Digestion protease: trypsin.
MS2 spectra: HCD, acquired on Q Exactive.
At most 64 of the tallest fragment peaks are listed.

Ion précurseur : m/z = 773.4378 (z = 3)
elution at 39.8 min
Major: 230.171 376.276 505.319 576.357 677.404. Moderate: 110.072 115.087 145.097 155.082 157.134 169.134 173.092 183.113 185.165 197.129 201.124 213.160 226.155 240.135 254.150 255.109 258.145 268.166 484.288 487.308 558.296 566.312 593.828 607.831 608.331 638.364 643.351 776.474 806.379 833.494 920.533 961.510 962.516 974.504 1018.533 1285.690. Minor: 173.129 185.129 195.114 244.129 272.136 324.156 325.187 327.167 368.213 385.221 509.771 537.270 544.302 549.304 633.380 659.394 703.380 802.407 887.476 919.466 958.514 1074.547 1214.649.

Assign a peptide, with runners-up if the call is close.
VLDRPGPPEGPVAISGVTAEK(+229.16) [0.99]

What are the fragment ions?
y1	376.276
y2	505.319
y4	677.404
y3	576.357
intact tag	230.171
int. PV-CO	169.134
b10	1018.533
y7	920.533
int. PG	155.082
a2	185.165
b4	484.288
y6	833.494
y2-H2O	487.308
int. TA-CO	145.097
int. IS	201.124
b11++	558.296
int. TA	173.092
int. ISG-H2O	240.135
b9 iso1	962.516
y5	776.474
b13	1285.690
b13++	643.351
int. PV	197.129
int. AI-CO	157.134
int. PVA	268.166
b9	961.510
int. ISG	258.145
b12++ iso1	608.331
b2	213.160
int. GPV	254.150
b12++	607.831
b6	638.364
int. IS-H2O	183.113
b12	1214.649
int. SGV	244.129
y4-H2O	659.394
int. DR	272.136
int. LDR	385.221
b7++	368.213
int. PP	195.114
b10++	509.771
int. AI	185.129
int. GPVA	325.187
int. PPE	324.156
int. IS-CO	173.129